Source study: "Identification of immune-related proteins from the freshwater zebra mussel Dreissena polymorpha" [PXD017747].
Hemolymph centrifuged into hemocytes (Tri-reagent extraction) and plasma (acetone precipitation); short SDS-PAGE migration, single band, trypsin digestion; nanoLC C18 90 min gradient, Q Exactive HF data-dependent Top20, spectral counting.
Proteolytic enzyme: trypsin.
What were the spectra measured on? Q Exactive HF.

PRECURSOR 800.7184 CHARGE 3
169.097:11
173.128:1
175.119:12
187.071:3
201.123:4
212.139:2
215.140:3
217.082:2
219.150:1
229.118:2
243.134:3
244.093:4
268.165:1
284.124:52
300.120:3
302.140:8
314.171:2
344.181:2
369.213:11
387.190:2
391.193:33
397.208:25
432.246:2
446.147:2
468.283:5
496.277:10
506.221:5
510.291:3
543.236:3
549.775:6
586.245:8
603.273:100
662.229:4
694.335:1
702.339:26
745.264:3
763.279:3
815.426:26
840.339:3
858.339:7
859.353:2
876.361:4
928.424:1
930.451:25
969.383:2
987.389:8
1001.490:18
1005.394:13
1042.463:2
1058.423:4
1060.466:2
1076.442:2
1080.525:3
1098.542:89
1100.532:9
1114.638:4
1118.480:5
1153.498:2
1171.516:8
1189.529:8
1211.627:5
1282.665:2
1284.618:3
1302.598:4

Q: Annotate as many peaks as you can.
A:
175.119	y1 +R
391.193	y3 +SE
506.221	y4 +D
603.273	y5 +P
302.140	y5++
702.339	y6 +V
815.426	y7 +L
930.451	y8 +D
1001.490	y9 +A
1098.542	y10 +P
549.775	y10++
1211.627	y11 +L
1282.665	y12 +A
244.093	b3 +GGE
446.147	b5 +SD
662.229	b7 +SE
763.279	b8 +T
876.361	b9 +I
1005.394	b10 +E
1118.480	b11 +L
1189.529	b12 +A
1302.598	b13 +L
586.245	y5-NH3
1080.525	y10-H2O
745.264	b8-H2O
987.389	b10-H2O
1171.516	b12-H2O
169.097	int PA
187.071	int GE
201.123	int DL-CO
215.140	int TI
217.082	int ES
229.118	int DL
243.134	int IE
284.124	int PAD
300.120	int PDS
314.171	int ELA
344.181	int ETI
397.208	int LPAD
496.277	int PADLV

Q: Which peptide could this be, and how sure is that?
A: GGESDSETIELALPADLVPDSER
How sure: 99%